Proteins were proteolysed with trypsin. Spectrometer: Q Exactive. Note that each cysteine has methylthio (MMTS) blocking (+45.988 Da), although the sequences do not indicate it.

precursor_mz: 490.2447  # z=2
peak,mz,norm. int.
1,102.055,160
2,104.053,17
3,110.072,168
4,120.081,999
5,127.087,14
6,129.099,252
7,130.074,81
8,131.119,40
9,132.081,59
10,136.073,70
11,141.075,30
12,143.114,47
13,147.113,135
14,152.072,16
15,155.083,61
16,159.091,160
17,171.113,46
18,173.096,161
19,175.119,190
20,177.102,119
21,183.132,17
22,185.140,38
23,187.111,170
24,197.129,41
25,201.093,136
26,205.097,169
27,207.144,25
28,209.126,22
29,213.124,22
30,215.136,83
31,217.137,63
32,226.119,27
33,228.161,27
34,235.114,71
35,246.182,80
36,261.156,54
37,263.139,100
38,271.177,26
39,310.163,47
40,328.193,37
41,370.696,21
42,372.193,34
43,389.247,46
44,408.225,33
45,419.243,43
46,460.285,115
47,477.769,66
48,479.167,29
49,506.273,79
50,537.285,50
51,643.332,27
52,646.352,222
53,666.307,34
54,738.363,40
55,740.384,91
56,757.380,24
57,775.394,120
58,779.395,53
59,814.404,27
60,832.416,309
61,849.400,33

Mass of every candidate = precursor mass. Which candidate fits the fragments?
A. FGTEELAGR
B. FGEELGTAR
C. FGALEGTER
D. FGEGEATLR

D.

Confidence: almost certain, 99%
Annotation:
y1 175.119
y3 389.247
y4 460.285
y6 646.352
y7 775.394
y8 832.416
b2 205.097
y2-NH3 271.177
y7-H2O 757.380
y8-H2O 814.404
a2 177.102
E immonium 102.055
F immonium 120.081